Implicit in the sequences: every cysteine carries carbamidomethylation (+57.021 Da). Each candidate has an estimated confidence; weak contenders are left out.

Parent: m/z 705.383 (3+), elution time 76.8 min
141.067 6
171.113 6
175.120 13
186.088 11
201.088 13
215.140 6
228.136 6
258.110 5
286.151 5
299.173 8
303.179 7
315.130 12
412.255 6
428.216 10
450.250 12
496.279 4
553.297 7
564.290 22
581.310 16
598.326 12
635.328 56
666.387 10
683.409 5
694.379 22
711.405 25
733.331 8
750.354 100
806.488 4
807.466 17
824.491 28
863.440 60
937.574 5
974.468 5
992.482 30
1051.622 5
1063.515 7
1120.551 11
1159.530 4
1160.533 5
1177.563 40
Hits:
1. LGLENALLIGGAEIDANFQR: very strong, 99%
Share of listed intensity explained: 91%; Bonds covered: 15 of 19; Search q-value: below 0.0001; Source protein: Large ribosomal subunit protein uL4 (rplD, Q57CQ9); Position in protein: 145-164; Organism: Brucella abortus
Explained peaks: b2 171.11; y1 175.12; internal NA 186.09; internal AE 201.09; internal IGG 228.14; internal GAE 258.11; y2-17 286.15; internal NAL 299.17; y2 303.18; internal ENA 315.13; internal NALL 412.26; internal LENA 428.22; y3 450.25; y4 564.29; b6 598.33; y5 635.33; a7 683.41; b7-17 694.38; b7 711.41; y6-17 733.33; y6 750.35; b8-17 807.47; b8 824.49; y7 863.44; b9 937.57; y8-18 974.47; y8 992.48; b11 1051.62; y9 1063.52; y10 1120.55; y11-17 1160.53; y11 1177.56

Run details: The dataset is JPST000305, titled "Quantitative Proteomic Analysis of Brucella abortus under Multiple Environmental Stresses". Sample organism: Brucella abortus. Brucella abortus was exposed for 3 h to seven single stresses (serum, nutrient starvation, acid/heat/salt/osmotic, peroxide/nitric oxide, oxygen deficiency, iron limitation, polymyxin B) and a combined multi-stress, then compared with a control grown in tryptic soy broth. Label-free proteomics quantified the proteome changes, with two biological and two technical replicates per condition. Cells were washed, sonicated in lysis buffer, then proteins were reduced, alkylated and trypsin-digested in solution. Nano-LC C18, 195 min gradient, Q Exactive HF, data-dependent top-15 HCD, label-free quantification with Proteome Discoverer/SEQUEST. Sample conditions: strain: 104-M; material: cells. Protein digestion was performed with trypsin.